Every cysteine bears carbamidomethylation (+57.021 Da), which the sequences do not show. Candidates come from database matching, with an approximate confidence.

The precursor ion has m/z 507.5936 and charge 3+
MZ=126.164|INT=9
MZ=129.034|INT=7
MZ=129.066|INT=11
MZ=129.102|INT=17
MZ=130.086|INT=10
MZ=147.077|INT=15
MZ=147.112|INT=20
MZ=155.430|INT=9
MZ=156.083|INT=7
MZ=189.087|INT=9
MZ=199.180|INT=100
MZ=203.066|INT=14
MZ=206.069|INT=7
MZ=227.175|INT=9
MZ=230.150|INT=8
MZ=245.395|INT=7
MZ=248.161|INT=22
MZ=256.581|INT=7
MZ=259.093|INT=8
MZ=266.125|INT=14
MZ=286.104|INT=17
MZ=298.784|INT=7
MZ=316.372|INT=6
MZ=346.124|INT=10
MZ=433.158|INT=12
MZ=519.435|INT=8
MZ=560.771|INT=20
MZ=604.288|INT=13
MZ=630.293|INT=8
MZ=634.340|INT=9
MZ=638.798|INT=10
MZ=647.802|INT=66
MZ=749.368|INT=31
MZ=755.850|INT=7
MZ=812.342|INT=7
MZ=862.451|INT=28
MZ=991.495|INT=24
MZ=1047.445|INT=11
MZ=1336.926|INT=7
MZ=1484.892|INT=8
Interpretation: LISSEEIDKEETK (very high)
Mods: none
Molecular formula: C64H109N15O27
Mass error: -1.8 ppm
Matched intensity: 67%
Bond coverage: 9 of 12
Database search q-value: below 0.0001
From protein: Signal recognition particle subunit SRP68 (LOC113492041, A0A7E5VA10)
Position in protein: 13-25
Species: Trichoplusia ni
Precursor neutral mass: 1519.759 Da
Order taken from the database: K9-E11
Annotated peaks: 199.180 [a2] | 647.802 [y11^2] | 749.368 [y6] | 862.451 [y7] | 991.495 [y8] | 248.161 [y2] | 560.771 [y9^2] | 147.112 [y1] | 129.102 [y1-18] | 604.288 [y10^2] | 433.158 [int. SSEE] | 346.124 [int. SEE] | 638.798 [y11-18^2] | 130.086 [y1-17] | 634.340 [y5] | 227.175 [b2] | 259.093 [int. EE] | 230.150 [y2-18]

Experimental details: organism=Trichoplusia ni. The sample: strain: High Five cells; material: purified recombinant human UBR4/KCMF1/CALM1 complex with copurified insect proteins; extract: HisTrap affinity and size-exclusion purification. Digestion was done with trypsin. Peptides were fragmented with HCD and the spectra were recorded on Orbitrap Exploris 480.